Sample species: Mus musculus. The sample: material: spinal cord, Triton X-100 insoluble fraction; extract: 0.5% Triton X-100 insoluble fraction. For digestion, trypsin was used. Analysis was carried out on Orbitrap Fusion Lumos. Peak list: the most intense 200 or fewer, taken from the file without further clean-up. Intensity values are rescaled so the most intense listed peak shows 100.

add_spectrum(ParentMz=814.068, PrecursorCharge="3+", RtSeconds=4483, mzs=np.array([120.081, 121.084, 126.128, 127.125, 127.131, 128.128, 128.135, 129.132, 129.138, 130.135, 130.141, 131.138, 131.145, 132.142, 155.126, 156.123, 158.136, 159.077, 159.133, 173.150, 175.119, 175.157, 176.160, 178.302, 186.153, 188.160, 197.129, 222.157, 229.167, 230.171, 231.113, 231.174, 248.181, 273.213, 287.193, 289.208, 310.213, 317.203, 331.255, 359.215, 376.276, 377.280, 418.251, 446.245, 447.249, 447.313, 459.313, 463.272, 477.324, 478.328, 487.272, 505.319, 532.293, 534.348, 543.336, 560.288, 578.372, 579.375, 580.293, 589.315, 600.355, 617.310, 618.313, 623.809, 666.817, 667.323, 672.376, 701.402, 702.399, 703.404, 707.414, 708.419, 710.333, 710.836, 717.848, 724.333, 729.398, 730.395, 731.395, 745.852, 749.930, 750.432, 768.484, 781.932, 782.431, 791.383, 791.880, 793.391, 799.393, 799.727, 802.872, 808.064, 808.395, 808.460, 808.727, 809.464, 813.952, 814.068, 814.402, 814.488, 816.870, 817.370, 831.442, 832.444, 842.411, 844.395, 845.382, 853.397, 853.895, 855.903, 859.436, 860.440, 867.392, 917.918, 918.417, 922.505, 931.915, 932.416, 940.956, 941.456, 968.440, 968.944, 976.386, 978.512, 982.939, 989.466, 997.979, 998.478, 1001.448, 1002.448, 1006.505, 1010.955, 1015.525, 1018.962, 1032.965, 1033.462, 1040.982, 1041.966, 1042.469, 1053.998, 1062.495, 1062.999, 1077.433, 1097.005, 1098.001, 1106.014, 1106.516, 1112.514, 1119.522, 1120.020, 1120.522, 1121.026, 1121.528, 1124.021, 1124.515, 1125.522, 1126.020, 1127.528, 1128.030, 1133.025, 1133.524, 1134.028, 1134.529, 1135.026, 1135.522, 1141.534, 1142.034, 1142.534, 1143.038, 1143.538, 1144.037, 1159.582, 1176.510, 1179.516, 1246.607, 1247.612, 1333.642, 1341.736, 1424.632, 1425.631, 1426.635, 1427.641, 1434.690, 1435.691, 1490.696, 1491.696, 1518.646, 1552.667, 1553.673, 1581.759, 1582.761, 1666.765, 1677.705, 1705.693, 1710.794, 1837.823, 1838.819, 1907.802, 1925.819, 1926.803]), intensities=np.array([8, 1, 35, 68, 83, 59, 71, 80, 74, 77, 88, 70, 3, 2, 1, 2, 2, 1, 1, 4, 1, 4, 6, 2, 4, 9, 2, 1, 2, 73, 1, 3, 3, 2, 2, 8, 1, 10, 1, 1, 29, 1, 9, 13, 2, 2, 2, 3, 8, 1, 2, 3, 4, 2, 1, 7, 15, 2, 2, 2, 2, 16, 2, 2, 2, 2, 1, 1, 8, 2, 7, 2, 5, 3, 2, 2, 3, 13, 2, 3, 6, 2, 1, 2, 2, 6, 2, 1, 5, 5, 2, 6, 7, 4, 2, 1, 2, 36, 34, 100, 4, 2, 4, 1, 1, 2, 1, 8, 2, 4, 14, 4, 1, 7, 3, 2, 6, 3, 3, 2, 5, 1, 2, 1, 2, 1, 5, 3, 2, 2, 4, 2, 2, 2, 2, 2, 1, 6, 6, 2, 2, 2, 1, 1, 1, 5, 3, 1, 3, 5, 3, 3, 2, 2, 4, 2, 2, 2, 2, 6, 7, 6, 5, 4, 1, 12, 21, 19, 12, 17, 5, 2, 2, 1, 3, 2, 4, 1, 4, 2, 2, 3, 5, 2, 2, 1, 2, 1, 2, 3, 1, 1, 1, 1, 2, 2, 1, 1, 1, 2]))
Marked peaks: nothing assigned
Best candidate: unknown
Neutral mass: 2439.182 Da